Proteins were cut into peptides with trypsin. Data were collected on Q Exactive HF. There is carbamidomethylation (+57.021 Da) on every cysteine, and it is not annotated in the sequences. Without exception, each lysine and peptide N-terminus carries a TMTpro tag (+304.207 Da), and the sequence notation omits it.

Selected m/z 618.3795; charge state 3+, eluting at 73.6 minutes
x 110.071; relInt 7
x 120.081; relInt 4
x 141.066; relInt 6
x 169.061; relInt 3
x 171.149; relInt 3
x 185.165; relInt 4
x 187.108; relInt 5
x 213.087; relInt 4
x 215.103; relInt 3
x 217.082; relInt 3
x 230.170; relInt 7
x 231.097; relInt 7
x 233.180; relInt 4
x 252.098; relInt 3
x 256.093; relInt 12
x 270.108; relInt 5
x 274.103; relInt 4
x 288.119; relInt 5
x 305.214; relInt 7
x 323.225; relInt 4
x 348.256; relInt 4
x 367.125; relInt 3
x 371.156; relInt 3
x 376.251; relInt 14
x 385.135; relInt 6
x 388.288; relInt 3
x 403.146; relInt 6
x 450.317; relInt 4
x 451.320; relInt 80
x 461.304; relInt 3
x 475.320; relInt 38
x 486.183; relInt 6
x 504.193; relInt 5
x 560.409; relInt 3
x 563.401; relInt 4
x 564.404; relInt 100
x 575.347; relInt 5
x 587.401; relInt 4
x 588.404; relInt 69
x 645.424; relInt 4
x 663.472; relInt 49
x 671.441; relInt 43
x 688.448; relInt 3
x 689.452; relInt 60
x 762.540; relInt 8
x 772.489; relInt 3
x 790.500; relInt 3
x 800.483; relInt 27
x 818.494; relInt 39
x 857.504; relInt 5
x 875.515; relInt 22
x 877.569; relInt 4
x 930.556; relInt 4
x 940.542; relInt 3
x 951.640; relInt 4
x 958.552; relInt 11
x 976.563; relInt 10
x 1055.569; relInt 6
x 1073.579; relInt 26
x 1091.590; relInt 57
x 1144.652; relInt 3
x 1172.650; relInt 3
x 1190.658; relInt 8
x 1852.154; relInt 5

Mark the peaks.
ion	m/z
y1 +K	451.320
y2 +I	564.404
y3 +V	663.472
y4 +V	762.540
y5 +D	877.569
b1 +A	376.251
b2 +V	475.320
b3 +L	588.404
b4 +T	689.452
b5 +E	818.494
b6 +G	875.515
b7 +T	976.563
b8 +D	1091.590
b9 +V	1190.658
b4-H2O	671.441
b5-H2O	800.483
b6-H2O	857.504
b7-H2O	958.552
b8-H2O	1073.579
b9-H2O	1172.650
a1	348.256
a3	560.409
a5	790.500
internal-DV-CO	187.108
internal-TE-H2O	213.087
internal-DV	215.103
internal-TD	217.082
internal-TE	231.097
internal-GTD-H2O	256.093
internal-TEG-H2O	270.108
internal-GTD	274.103
internal-TEG	288.119
internal-EGTD	403.146
whole tag	305.214

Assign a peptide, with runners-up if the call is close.
AVLTEGTDVVIK
How sure: firm, 99%
Competing matches: -